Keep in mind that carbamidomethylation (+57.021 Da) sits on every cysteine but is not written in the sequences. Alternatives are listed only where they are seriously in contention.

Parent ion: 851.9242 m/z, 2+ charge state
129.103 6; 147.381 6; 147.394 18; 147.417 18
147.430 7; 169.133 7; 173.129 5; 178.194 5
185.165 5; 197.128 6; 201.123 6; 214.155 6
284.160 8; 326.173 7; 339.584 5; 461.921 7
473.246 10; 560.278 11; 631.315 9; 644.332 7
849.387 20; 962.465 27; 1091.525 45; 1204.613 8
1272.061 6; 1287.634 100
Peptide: VTTNPVELW[+31.9898]ASPNSR (highly likely)
PTMs: dioxidation on W9
Molecular formula: C73H115N21O26
Precursor mass error: +1.0 ppm
Share of listed intensity explained: 59%
Bonds covered: 7 of 14
Protein: NPC intracellular cholesterol transporter 1 isoform X1 (LOC113497190, A0A7E5VWB4)
Observed mass: 1701.834 Da
Fragment ions: 473.246: y4; 560.278: y5 +S; 631.315: y6 +A; 849.387: y7 +W[+31.9898]; 962.465: y8 +L; 1287.634: y11 +PVE; 201.123: b2 +VT; 284.160: b3-H2O; 173.129: a2; 169.133: internal PV-CO; 197.128: internal PV; 326.173: internal PVE

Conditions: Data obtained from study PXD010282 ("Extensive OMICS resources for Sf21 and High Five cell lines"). The study covers Spodoptera frugiperda and Trichoplusia ni. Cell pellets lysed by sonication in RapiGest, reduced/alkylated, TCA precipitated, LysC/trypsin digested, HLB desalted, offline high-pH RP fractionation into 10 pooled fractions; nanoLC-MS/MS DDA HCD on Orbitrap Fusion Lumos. Proteolysis was carried out with trypsin. The peak lists were processed by MaxQuant, which moves fragments of known charge to their 1+ m/z.